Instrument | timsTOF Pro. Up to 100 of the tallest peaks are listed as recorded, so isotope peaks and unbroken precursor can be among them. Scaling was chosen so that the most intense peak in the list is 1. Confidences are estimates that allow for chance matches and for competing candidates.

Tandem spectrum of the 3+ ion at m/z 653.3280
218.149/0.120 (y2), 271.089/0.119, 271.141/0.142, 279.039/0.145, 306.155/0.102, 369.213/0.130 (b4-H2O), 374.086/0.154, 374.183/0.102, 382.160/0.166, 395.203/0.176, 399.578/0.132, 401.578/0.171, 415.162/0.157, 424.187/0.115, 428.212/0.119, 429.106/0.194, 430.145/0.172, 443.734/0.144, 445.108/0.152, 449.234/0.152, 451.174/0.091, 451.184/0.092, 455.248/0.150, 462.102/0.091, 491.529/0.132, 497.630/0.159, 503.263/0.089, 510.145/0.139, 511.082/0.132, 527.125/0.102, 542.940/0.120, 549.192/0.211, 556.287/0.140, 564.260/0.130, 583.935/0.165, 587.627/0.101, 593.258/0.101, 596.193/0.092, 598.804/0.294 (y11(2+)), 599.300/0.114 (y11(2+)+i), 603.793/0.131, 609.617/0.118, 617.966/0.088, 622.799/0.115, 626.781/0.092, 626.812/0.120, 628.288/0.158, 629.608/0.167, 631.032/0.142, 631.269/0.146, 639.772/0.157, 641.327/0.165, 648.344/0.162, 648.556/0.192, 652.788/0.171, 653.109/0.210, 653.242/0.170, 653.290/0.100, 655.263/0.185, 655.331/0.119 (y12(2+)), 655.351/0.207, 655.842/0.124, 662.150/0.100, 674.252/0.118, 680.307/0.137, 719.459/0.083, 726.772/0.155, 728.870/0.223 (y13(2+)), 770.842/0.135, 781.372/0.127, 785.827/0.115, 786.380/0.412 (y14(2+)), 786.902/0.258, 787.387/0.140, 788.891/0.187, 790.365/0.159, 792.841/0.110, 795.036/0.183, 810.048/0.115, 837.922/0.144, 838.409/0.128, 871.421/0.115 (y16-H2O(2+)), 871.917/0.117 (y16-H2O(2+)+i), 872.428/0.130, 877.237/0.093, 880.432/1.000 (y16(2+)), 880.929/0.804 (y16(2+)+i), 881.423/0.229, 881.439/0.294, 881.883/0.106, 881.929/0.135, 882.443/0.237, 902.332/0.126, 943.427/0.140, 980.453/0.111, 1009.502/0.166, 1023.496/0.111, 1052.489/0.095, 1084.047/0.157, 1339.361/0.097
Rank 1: VVSTDFIGDTRSSIFDAK
Confidence: probable
Competing matches: none found
Molecular formula: C86H136N22O30 | Calculated mass: 1956.9793 Da | Error: -8.7 ppm | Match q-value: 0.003 | Measured neutral mass: 1956.962 Da | Cleavage: one end was not made by the enzyme | Residues whose order the peaks leave open: S3-T4, G8-D16, A17-K18